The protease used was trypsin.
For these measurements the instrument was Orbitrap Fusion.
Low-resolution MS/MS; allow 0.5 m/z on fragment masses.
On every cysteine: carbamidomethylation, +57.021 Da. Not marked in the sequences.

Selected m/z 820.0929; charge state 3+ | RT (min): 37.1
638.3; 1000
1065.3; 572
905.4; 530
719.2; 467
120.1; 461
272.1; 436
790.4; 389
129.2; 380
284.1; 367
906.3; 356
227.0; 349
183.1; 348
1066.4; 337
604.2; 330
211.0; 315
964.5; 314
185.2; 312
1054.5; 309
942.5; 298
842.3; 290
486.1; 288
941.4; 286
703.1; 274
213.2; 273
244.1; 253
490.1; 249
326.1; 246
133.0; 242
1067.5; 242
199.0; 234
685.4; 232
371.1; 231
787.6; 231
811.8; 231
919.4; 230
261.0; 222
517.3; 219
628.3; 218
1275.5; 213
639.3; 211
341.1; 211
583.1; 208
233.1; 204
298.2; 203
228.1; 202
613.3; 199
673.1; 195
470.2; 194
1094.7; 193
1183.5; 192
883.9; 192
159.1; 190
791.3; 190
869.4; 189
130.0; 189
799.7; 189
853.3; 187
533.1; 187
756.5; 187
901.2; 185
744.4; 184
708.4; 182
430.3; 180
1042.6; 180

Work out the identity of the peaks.
430.3 (y4) | 517.3 (y5 +S) | 604.2 (y6 +S) | 719.2 (y7 +D) | 790.4 (y8 +A) | 905.4 (y9 +D) | 1065.3 (y10 +C) | 1275.5 (y12 +PL) | 638.3 (y12^2) | 703.1 (y13^2 +E) | 272.1 (b4^2) | 842.3 (b7 +LSV) | 941.4 (b8 +V) | 1054.5 (b9 +L) | 1183.5 (b10 +E) | 341.1 (y3-H2O) | 628.3 (a5) | 919.4 (b16-NH3^2 or b16-H2O^2) | 159.1 (imm W) | 791.3 (y8 iso1) | 906.3 (y9 iso1) | 1066.4 (y10 iso1)

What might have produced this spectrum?
LKDWLSVVLEPLCDADSSALAR
Estimated confidence: secure, 99%

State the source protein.
Zinc finger protein swm (swm, Q9VIV2, Drosophila melanogaster), residues 9 to 30.